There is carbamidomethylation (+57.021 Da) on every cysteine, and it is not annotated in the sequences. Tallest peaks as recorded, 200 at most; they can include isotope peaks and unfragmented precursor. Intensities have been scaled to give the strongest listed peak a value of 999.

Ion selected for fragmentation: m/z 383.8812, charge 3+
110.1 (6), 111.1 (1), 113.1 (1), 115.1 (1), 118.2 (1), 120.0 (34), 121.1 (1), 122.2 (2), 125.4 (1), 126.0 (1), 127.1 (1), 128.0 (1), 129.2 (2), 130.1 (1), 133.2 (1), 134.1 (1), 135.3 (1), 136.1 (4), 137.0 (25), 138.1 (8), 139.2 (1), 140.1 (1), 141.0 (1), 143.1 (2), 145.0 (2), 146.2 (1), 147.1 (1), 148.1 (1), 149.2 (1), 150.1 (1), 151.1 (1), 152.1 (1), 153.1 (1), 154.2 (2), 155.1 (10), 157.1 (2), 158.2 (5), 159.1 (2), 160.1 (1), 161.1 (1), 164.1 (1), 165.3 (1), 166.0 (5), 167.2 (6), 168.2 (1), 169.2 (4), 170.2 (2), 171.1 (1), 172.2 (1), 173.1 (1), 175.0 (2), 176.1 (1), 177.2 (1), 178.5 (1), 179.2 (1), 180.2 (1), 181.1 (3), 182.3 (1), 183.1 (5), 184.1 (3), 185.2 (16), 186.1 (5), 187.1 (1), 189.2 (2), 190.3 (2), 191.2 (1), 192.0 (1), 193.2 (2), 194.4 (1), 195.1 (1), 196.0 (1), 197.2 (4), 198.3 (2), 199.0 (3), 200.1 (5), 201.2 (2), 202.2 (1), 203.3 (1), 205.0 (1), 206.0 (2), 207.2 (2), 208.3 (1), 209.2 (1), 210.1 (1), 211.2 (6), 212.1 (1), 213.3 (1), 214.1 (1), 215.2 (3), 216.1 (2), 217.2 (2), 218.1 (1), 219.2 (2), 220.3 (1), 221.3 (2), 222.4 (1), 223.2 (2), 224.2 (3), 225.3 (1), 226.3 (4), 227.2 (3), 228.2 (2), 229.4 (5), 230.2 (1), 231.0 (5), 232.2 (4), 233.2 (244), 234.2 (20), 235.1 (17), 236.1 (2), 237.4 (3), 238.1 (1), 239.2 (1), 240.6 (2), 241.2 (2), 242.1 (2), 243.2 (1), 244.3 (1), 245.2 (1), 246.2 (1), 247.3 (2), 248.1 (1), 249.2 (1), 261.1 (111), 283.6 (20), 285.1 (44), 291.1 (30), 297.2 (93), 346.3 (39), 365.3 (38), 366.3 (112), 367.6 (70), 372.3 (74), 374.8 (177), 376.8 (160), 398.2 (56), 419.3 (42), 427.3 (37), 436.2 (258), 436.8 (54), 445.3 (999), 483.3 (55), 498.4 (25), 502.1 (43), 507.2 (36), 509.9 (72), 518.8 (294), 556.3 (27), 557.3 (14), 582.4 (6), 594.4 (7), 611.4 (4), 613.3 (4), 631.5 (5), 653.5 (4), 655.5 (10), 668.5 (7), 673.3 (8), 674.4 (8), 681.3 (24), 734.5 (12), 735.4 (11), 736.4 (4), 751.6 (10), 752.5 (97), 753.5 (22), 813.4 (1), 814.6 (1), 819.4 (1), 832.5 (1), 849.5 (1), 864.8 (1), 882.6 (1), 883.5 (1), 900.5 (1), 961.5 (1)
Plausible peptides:
1) LFHPVHTYK[+8.0142] | 99%
Elemental formula: C50[13C]6H80N12[15N]2O12 | Theoretical neutral mass: 1148.6222 Da | Matched intensity: 71% | Order not shown by the fragments: P4-V5, T7-Y8
Fragment annotation: 419.3 y3, 556.3 y4, 752.5 y6, 376.8 y6++, 445.3 y7++, 297.2 y7+++, 518.8 y8++, 346.3 y8+++, 261.1 b2, 398.2 b3, 366.3 b6++, 498.4 b8++, 137.0 y1-H2O, 436.2 y7-H2O++, 509.9 y8-H2O++, 233.2 a2, 120.0 immonium F, 753.5 y6 iso1

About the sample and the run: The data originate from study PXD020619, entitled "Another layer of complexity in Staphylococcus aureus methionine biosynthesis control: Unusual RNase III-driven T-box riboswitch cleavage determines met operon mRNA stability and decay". The biological source of the sample is Staphylococcus aureus subsp. aureus str. Newman. Recorded for this sample: strain: Newman; material: cells; medium: chemically defined medium without methionine; treatment: methionine addition after methionine deprivation; dose: 10 mM methionine. Proteolysis was carried out with trypsin. The fragment scans are low resolution (about ±0.5 m/z).